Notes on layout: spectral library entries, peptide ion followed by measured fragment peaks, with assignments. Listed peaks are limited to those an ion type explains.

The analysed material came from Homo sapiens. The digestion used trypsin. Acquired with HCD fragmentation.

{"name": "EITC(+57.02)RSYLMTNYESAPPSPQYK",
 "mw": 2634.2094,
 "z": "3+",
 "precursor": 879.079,
 "mz": [104.0530, 129.1019, 136.0758, 147.1126, 215.1393, 216.0975, 226.1188, 233.0935, 243.1335, 250.1182, 278.1132, 282.1448, 293.1114, 310.1743, 360.1888, 379.1613, 407.1552, 408.7162, 503.2424, 507.2551, 512.2448, 535.2878, 619.2849, 622.3196, 628.2902, 670.3172, 676.3053, 676.8085, 685.3107, 685.8106, 719.3728, 747.3438, 758.3356, 766.8472, 798.4126, 816.4244, 887.4623, 910.4126, 974.4952, 995.4960, 1023.4929, 1103.5366, 1136.5165, 1154.5332, 1237.5680, 1255.5856, 1369.6250],
 "RelativeIntensity": [31, 13, 145, 37, 75, 46, 16, 14, 17, 33, 53, 36, 53, 35, 29, 37, 15, 349, 16, 29, 30, 169, 48, 26, 31, 35, 29, 32, 30, 31, 138, 15, 52, 92, 55, 1000, 92, 78, 194, 17, 168, 87, 29, 143, 15, 53, 51],
 "ann": ["M immonium", "y1-H2O", "Y immonium", "y1", "a2", "internal TN", "internal PQ", "internal MT", "b2", "internal NY-CO", "internal NY", "internal PPS", "internal YE", "y2", "y6++", "internal TNY", "internal NYE", "y7++", "b8-H2O++", "internal PPSPQ", "b8++", "y4", "b10-H2O++", "y5", "b10++", "internal PPSPQY", "b11-H2O++", "b11-NH3++", "b11++", "b11++ isotope", "y6", "b6", "b12-NH3++", "b12++", "y7-H2O", "y7", "y8", "b7", "y9", "a8", "b8", "y10", "b9-H2O", "b9", "b10-H2O", "b10", "b11"]}
Reliability: very high, 99%

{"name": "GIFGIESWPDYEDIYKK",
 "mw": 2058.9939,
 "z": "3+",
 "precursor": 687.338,
 "mz": [143.1181, 147.1129, 159.0918, 171.1129, 177.1024, 205.0973, 213.0871, 215.1392, 243.1342, 246.1239, 274.1187, 275.2080, 292.1656, 300.1556, 318.1815, 330.1662, 347.2079, 375.2031, 387.1861, 438.2718, 447.2250, 505.1938, 551.3558, 585.7881, 620.2205, 666.3832, 670.3142, 678.8270, 722.3440, 733.3046, 777.8609, 786.8662, 795.4258, 843.4081, 871.9190, 945.4537, 958.4899, 1073.5173, 1152.5610, 1170.5685, 1356.6500, 1443.6812, 1572.7239],
 "RelativeIntensity": [593, 45, 260, 201, 30, 88, 51, 40, 62, 64, 64, 50, 36, 43, 92, 33, 33, 86, 38, 77, 47, 36, 71, 308, 97, 76, 47, 84, 53, 59, 66, 89, 69, 31, 91, 68, 141, 112, 41, 1000, 89, 105, 32],
 "ann": ["a2", "y1", "W immonium", "b2", "internal FG-CO", "internal FG", "internal PD", "internal IE-CO", "internal IE", "internal SW-CO", "internal SW", "y2", "internal YK", "internal GIE", "b3", "internal IES", "a4", "b4", "internal GIES", "y3", "internal FGIE", "internal PDYE", "y4", "y9++", "internal PDYED", "y5", "y10-NH3++", "y10++", "y11++", "internal PDYEDI", "y12-H2O++", "y12++", "y6", "y13++", "y14++", "y15++", "y7", "y8", "y9-H2O", "y9", "y10", "y11", "y12"]}
Reliability: very high, 99%